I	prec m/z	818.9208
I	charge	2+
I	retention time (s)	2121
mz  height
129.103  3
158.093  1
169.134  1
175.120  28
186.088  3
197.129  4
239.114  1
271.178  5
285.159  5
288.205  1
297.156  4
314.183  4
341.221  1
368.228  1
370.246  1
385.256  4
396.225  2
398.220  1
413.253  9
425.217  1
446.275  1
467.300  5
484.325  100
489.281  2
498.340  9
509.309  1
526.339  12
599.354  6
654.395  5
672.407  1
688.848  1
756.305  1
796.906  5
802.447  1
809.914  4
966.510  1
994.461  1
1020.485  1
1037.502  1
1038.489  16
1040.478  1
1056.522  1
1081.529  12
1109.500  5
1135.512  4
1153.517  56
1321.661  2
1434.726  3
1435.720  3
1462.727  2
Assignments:
| m/z | ion |
|---|---|
| 158.093 | y1-NH3 |
| 169.134 | int(PV-CO) |
| 175.120 | y1 |
| 197.129 | int(PV) |
| 239.114 | int(HT) |
| 271.178 | y2-NH3 |
| 288.205 | y2 |
| 370.246 | y3-NH3 |
| 398.220 | b3 |
| 467.300 | y4-NH3 |
| 484.325 | y4 |
| 599.354 | y5 |
| 688.848 | y12(2+) |
| 809.914 | precursor-H2O(2+) |
| 1020.485 | b9-H2O |
| 1038.489 | b9 |
| 1135.512 | b10-H2O |
| 1153.517 | b10 |
| 1434.726 | a13 |
| 1435.720 | a13 iso1 |
| 1462.727 | b13 |
Potential peptides:
1. IFHTVTTTDDPVIR with a sodium ion in place of a proton (+21.982 Da); the site is not settled 40%
Neutral mass: 1635.827 Da

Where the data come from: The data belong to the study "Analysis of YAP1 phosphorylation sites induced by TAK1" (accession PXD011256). Origin (species): Homo sapiens. Recorded for this sample: strain: HEK293T; material: cells; genotype: Flag-YAP with HA-TAK1 overexpression; extract: anti-Flag immunoprecipitate (YAP). Proteins were subjected to digestion with trypsin. Acquisition: HCD on LTQ Orbitrap Elite.